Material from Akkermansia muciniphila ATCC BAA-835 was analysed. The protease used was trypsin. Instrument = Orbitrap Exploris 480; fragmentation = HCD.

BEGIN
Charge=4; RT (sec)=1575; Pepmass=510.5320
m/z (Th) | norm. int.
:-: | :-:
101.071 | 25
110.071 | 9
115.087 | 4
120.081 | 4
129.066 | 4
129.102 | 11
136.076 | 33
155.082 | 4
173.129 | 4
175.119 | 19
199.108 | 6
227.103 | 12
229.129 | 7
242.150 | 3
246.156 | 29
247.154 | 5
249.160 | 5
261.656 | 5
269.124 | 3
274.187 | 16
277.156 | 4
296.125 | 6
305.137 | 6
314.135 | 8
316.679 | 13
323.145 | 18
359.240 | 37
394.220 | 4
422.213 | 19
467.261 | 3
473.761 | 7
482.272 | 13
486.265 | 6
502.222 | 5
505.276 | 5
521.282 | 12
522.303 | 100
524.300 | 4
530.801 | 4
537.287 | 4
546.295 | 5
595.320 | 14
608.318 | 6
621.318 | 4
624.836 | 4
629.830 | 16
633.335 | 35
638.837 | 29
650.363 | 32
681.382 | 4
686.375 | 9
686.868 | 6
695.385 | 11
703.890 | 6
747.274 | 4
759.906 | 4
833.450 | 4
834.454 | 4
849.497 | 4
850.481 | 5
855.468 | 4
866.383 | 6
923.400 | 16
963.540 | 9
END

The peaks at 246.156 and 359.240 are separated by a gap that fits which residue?
The observed gap, 113.084, agrees with the residue mass of leucine or isoleucine (L/I), 113.084.

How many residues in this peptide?
Its length is 18 residues.

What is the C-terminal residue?
R, that is, arginine.

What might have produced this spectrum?
GQHVVSKLNPESLQYLAR
Estimated probability: 0.99

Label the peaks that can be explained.
ion	m/z
imm Q	101.071
imm H	110.071
imm Y	136.076
y1	175.119
internal PE-CO	199.108
internal PE	227.103
y2-NH3	229.129
internal LQ	242.150
y2	246.156
internal YL-CO	249.160
y4^2	261.656
internal YL	277.156
internal PES-H2O	296.125
b3-H2O	305.137
internal PES	314.135
b3	323.145
y3	359.240
a4	394.220
b4	422.213
b9-NH3^2	473.761
b9^2	482.272
y4-NH3	505.276
b5	521.282
y4	522.303
b10^2	530.801
b11^2	595.320
b6	608.318
b12-H2O^2	629.830
y5-NH3	633.335
b12^2	638.837
y5	650.363
b13-H2O^2	686.375
b13-NH3^2	686.868
b13^2	695.385
y7-NH3	833.450
b8	849.497
y7	850.481
b9	963.540

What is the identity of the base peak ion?
m/z 522.303 is y4: the last 4 residues (YLAR), charge 1+.

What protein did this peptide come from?
von Willebrand factor type A (Amuc_1777, B2UMN9), residues 249 to 266.